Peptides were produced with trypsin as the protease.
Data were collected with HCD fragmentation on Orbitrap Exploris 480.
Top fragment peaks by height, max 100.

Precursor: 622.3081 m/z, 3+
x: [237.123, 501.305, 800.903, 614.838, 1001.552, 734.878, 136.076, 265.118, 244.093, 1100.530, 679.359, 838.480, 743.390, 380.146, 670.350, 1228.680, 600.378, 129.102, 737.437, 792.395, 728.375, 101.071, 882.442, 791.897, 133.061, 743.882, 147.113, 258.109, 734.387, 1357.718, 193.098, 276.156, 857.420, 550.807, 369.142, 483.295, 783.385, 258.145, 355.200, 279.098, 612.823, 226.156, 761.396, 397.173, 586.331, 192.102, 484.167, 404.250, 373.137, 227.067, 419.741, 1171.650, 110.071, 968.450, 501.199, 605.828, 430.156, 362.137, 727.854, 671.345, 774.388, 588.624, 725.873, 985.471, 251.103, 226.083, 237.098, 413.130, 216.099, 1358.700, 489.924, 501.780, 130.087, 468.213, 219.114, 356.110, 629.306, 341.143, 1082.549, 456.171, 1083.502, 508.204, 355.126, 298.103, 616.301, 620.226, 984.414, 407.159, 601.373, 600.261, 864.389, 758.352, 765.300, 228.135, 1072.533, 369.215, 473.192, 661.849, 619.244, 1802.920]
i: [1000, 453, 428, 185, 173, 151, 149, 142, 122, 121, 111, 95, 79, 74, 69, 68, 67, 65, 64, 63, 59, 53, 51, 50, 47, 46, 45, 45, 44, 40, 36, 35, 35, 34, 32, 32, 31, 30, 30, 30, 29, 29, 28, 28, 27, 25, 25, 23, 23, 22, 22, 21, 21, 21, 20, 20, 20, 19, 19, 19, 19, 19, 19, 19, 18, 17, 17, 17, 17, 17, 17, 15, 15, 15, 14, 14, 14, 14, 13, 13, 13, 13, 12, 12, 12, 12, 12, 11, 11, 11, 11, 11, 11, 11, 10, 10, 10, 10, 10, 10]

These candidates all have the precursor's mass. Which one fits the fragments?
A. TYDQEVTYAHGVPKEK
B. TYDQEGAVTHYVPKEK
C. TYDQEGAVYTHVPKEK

The answer is TYDQEGAVYTHVPKEK, option C. b and y ions matched: 15 for A, 21 for B and 25 for C.

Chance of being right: 99%
Peak annotations: 101.07 Q immonium | 110.07 H immonium | 129.10 y(1)-18 | 130.09 y(1)-17 | 136.08 Y immonium | 147.11 y(1) | 216.10 internal DQ-28 | 226.16 internal PK | 228.14 internal GAV | 237.12 a(2) | 244.09 internal DQ | 251.10 internal YD-28 | 258.11 internal QE | 258.15 y(2)-18 | 265.12 b(2) | 276.16 y(2) | 279.10 internal YD | 355.13 internal DQE-18 | 355.20 internal PKE | 362.14 b(3)-18 | 369.22 y(6)^2 | 373.14 internal DQE | 380.15 b(3) | 404.25 y(3) | 407.16 internal YDQ | 419.74 y(7)^2 | 430.16 internal DQEG | 483.30 y(4)-18 | 501.31 y(4) | 508.20 b(4) | 550.81 y(9)^2 | 586.33 y(10)^2 | 588.62 y(15)^3 | 600.38 y(5) | 605.83 y(11)-18^2 | 614.84 y(11)^2 | 616.30 precursor-18^3 | 619.24 b(5)-18 | 620.23 b(5)-17 | 670.35 y(12)-18^2 | 679.36 y(12)^2 | 734.39 y(13)-18^2 | 734.88 y(13)-17^2 | 737.44 y(6) | 743.39 y(13)^2 | 765.30 b(7) | 791.90 y(14)-18^2 | 792.40 y(14)-17^2 | 800.90 y(14)^2 | 838.48 y(7) | 864.39 b(8) | 882.44 y(15)^2 | 1001.55 y(8) | 1171.65 y(10) | 1228.68 y(11) | 1357.72 y(12)